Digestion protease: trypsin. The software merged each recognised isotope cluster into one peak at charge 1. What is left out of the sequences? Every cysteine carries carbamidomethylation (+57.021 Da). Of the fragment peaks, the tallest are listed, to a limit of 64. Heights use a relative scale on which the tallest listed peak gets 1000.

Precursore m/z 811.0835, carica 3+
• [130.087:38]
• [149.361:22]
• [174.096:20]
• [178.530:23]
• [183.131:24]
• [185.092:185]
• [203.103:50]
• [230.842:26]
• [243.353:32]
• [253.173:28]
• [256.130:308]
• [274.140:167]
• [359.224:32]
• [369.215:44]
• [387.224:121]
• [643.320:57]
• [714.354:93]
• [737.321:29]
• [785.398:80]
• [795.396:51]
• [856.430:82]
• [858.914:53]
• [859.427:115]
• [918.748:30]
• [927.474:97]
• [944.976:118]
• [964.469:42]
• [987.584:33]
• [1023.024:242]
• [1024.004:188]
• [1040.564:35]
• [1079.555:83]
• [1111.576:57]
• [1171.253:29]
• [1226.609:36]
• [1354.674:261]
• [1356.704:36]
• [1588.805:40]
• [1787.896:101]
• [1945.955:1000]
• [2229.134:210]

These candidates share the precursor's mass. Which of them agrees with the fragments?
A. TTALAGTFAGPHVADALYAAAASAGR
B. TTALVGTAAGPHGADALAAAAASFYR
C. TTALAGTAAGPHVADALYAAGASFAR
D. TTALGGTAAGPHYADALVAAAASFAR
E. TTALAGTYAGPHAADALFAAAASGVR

The peptide is TTALVGTAAGPHGADALAAAAASFYR (B).

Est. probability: 0.99
Peak annotations: y21 (1945.955), b3-H2O (256.130), y14 (1354.674), y22^2 (1023.024), y24 (2229.134), b2-H2O (185.092), b3 (274.140), b4 (387.224), y20^2 (944.976), y19 (1787.896), y9 (927.474), y6 (714.354), y23^2 (1079.555), y8 (856.430), y7 (785.398), y11 (1111.576), y5 (643.320), y18^2 (858.914), b2 (203.103), b4-H2O (369.215), y21-H2O^2 (964.469), y16 (1588.805), y12 (1226.609), y10 (1040.564)